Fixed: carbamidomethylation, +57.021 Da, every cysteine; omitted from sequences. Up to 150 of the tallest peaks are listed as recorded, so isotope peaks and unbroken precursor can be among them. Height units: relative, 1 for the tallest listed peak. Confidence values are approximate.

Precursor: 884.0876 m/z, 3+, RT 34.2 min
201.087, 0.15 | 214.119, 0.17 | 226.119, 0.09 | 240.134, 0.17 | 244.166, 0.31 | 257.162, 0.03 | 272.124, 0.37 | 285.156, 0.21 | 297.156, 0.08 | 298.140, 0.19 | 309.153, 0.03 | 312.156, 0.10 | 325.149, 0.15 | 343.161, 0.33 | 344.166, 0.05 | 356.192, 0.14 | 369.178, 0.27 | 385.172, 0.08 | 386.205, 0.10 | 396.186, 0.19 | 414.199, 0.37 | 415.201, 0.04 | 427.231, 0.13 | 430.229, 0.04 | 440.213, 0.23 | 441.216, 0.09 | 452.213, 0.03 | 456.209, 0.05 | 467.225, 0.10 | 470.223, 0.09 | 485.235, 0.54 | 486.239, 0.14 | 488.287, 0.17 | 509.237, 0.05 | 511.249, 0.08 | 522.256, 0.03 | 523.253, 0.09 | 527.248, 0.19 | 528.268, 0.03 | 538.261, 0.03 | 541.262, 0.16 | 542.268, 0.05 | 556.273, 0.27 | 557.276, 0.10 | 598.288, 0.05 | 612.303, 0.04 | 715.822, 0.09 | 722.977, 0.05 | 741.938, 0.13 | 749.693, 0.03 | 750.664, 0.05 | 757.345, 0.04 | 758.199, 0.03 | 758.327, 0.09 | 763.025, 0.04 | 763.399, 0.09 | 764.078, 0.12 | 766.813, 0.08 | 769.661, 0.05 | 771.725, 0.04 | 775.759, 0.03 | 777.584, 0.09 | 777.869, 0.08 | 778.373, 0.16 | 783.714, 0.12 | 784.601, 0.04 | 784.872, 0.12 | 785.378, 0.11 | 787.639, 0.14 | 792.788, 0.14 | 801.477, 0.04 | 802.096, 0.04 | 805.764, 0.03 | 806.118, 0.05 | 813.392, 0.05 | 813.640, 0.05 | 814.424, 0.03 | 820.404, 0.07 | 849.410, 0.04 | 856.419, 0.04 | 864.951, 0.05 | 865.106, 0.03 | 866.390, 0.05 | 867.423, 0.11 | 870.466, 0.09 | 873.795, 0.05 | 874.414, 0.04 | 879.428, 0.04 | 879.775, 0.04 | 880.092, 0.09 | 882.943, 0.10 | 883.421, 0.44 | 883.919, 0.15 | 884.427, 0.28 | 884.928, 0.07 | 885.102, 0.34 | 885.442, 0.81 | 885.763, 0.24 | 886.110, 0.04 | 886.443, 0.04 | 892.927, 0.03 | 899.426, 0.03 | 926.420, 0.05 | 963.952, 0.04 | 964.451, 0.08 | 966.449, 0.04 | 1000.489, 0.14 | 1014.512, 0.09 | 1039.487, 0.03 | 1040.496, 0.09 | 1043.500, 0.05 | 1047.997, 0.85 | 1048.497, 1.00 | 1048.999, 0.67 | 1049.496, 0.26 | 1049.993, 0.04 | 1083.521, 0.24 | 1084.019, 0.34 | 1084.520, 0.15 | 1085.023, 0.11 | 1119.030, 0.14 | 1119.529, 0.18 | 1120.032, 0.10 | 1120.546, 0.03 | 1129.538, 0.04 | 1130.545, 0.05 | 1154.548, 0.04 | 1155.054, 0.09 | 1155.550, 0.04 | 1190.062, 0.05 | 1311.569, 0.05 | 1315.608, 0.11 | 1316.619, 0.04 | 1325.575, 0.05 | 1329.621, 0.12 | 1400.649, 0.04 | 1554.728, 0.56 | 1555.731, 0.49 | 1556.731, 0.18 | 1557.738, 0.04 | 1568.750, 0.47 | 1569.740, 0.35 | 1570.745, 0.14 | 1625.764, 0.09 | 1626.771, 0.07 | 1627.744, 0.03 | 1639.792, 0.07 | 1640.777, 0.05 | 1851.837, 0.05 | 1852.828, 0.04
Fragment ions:
244.166,y2+ +PK
430.229,y4+ +GE
1000.489,y9+
1129.538,y10+ +E
1315.608,y12+ +GE
1554.728,y15+ +PAA
777.869,y15++
1625.764,y16+ +A
813.392,y16++
963.952,y19++ +E[+14.0157]SA
1047.997,y21++ +PA
1083.521,y22++ +A
1119.030,y23++ +A
1154.548,y24++ +A
1190.062,y25++ +A
272.124,b3+ +AAE
343.161,b4+ +A
414.199,b5+ +A
485.235,b6+ +A
556.273,b7+ +A
867.423,b10+ +PAE[+14.0157]
541.262,y5-H2O+
1039.487,y21-NH3++
325.149,b4-H2O+
396.186,b5-H2O+
467.225,b6-H2O+
538.261,b7-H2O+
849.410,b10-H2O+
386.205,a5+
201.087,int(AE)
214.119,int(AAA)
240.134,int(AAP)
285.156,int(AAAA)
297.156,int(PAAG)
312.156,int(PAE[+14.0157])
470.223,int(PAE[+14.0157]SA)
344.166,b4+ M+1
415.201,b5+ M+1
486.239,b6+ M+1
542.268,y5-H2O+ M+1
557.276,b7+ M+1
964.451,y19++ M+1
1048.497,y21++ M+1
1048.999,y21++ M+2
1049.496,y21++ M+3
1084.019,y22++ M+1
1084.520,y22++ M+2
1085.023,y22++ M+3
1119.529,y23++ M+1
1120.032,y23++ M+2
1130.545,y10+ M+1
1155.054,y24++ M+1
1155.550,y24++ M+2
1316.619,y12+ M+1
1555.731,y15+ M+1
1556.731,y15+ M+2
1557.738,y15+ M+3
1626.771,y16+ M+1
Assignment: AAEAAAAPAE[+14.0157]SAAPAAGEEPSKEEGEPK [medium]; alternatively AAEAAAAPAESAAPAAGE[+14.0157]EPSKEEGEPK [very low]
Positional isomers that this scan does not fully resolve.
Protein: Brain acid soluble protein 1 (BASP1, P80723) | Residues: 122-149

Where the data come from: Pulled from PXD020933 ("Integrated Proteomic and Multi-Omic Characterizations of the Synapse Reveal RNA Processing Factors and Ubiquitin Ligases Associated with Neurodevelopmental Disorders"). Organisms in this study: Homo sapiens and Mus musculus. Experimental condition: strain: hiPSC-derived induced neurons; material: induced neurons; time: 3 weeks; extract: postsynaptic density fraction. The digest was prepared with trypsin. MS instrument: Q Exactive | fragmentation: HCD.